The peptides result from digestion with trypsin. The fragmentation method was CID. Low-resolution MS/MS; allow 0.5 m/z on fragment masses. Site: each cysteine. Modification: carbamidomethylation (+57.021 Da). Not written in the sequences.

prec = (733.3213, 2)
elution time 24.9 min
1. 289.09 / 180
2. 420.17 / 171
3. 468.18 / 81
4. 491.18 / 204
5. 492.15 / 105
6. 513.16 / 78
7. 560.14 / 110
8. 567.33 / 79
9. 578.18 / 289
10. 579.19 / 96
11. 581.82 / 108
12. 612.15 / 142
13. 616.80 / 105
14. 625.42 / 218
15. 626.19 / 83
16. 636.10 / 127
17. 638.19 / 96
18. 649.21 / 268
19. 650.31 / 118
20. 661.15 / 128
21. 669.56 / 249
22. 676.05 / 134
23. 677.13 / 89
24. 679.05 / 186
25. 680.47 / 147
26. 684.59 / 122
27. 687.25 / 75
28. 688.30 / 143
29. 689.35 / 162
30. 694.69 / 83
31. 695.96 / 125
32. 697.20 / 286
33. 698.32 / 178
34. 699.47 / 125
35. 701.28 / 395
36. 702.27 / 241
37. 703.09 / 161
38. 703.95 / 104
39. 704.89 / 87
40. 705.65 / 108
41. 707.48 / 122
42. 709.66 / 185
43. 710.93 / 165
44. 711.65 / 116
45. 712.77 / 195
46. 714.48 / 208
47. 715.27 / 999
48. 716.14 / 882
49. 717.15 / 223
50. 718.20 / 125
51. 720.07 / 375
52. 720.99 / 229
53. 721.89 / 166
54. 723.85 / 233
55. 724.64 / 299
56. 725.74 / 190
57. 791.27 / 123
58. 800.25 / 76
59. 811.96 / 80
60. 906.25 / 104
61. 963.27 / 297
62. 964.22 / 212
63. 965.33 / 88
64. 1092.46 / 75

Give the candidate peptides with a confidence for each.
SESAQGDAAASAMGGR
Confidence in the match: 99%
Also possible: none

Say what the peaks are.
289.09	y3
420.17	y4
491.18	y5
578.18	y6
649.21	y7
720.07	y8
791.27	y9
906.25	y10
963.27	y11
581.82	y13++
625.42	y14++
560.14	b6
800.25	b9-NH3
579.19	y6 13C
650.31	y7 13C
720.99	y8 13C
964.22	y11 13C

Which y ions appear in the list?
y3, y4, y5, y6, y7, y8, y9, y10, y11, y13 and y14.